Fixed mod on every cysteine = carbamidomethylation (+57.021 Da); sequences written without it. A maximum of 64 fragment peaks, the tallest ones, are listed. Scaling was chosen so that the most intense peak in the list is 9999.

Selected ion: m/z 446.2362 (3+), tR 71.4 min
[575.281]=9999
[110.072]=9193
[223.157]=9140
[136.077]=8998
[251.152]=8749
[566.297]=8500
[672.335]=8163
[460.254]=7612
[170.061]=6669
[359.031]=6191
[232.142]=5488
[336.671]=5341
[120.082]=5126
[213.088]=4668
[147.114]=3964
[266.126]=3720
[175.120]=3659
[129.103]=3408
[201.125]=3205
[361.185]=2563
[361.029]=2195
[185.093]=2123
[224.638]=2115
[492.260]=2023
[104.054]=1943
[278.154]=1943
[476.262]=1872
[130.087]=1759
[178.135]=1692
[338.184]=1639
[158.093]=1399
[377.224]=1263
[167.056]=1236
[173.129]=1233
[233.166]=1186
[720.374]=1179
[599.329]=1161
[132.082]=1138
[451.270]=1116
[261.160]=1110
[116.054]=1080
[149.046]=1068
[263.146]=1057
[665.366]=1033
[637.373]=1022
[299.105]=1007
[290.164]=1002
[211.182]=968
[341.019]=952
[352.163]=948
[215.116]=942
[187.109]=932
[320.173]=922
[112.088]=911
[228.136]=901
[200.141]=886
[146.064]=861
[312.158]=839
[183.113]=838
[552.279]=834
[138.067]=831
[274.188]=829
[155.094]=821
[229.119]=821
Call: HISIDVPDVEGR
Confidence: 0.99
Mods: none
Molecular formula: C57H93N17O20
Calculated monoisotopic mass: 1335.6783 Da
Precursor error: +6.3 ppm
Backbone bonds with an ion: 10 of 11
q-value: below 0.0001
Protein match: AAA family ATPase (AFG3, Q5AJC2)
Location: 451-462
Taxon: Candida albicans
Measured neutral mass: 1335.687 Da
Stretches of unproven order: H1-I2
Peak labels:
110.072  Imm-H
112.088  Imm-R-NH3
158.093  y(1)-NH3
173.129  internal-IS-CO
175.120  y(1)
183.113  internal-IS-H2O
185.093  internal-PD-CO
201.125  internal-IS
213.088  internal-PD
215.116  y(2)-NH3
223.157  a(2)
229.119  internal-ID
232.142  y(2)
251.152  b(2)
312.158  internal-DVP
320.173  b(3)-H2O
336.671  y(6)++
338.184  b(3)
361.185  y(3)
451.270  b(4)
460.254  y(4)
566.297  b(5)
575.281  y(5)
637.373  a(6)
665.366  b(6)
672.335  y(6)

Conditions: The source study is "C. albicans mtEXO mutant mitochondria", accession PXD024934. Sampled organism(s): Candida albicans. The study examines how loss of the main mitochondrial RNA-degrading complex (mtEXO) changes the mitochondrial proteome of Candida albicans. Proteins from mitochondria isolated from mutant and control strains were compared by LC-MS/MS. Experimental condition: material: isolated mitochondria; extract: FASP trypsin digest. The digestion used trypsin. The fragmentation method was HCD, and the measurements were made on LTQ Orbitrap Elite.